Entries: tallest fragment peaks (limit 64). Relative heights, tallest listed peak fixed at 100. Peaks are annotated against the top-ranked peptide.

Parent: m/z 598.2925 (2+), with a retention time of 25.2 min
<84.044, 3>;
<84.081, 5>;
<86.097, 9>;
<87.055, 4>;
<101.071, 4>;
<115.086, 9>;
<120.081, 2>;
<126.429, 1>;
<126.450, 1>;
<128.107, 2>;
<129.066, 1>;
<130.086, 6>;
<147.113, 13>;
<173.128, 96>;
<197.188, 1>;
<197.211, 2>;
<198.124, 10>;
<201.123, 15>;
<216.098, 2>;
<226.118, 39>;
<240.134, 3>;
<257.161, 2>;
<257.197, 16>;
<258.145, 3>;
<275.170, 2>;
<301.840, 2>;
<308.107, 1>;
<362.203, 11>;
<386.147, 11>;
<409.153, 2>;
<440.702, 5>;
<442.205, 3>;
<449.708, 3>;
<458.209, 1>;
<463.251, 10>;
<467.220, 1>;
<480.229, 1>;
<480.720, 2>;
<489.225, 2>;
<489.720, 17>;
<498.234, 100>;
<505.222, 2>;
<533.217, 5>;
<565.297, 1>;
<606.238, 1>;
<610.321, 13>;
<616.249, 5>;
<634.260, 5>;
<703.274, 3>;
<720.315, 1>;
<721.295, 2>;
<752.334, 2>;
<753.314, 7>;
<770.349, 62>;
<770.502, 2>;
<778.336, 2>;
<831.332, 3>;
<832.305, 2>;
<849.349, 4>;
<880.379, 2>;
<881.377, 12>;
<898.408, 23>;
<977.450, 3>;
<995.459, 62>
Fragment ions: 147.113 -> y1, 275.170 -> y2, 362.203 -> y3, 463.251 -> y4, 610.321 -> y5, 770.349 -> y6, 898.408 -> y7, 449.708 -> y7++, 995.459 -> y8, 498.234 -> y8++, 201.123 -> b2, 130.086 -> y1-NH3, 257.161 -> y2-H2O, 258.145 -> y2-NH3, 752.334 -> y6-H2O, 881.377 -> y7-NH3, 440.702 -> y7-H2O++, 977.450 -> y8-H2O, 489.225 -> y8-H2O++, 489.720 -> y8-NH3++, 173.128 -> a2, 198.124 -> internal PQ-CO, 216.098 -> internal SQ, 226.118 -> internal PQ, 308.107 -> internal C(cam)F, 386.147 -> internal PQC(cam), 409.153 -> internal C(cam)FT, 533.217 -> internal PQC(cam)F, 634.260 -> internal PQC(cam)FT, 721.295 -> internal PQC(cam)FTS, 84.044 -> imm(Q-NH3), 84.081 -> imm(K-NH3), 86.097 -> imm(L/I), 101.071 -> imm(Q), 120.081 -> imm(F)
Match: SIPQC(cam)FTSQK
Confidence: confident
Mods: carbamidomethylation on C5
Mass error: +0.1 ppm
Explained intensity: 87%
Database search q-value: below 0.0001
Organism: Sordaria macrospora
Measured neutral mass: 1194.570 Da
Order not fixed by the main ion series: S1-I2

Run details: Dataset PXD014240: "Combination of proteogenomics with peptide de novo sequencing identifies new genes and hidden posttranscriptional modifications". This sample is of Sordaria macrospora origin. Recorded for this sample: strain: R19027 (wild type); genotype: wild type; genome: PRJNA391581; material: mycelium; time: 7 days; medium: BMM liquid medium; method: trypsin digestion, pH 8. The proteins were cleaved with trypsin.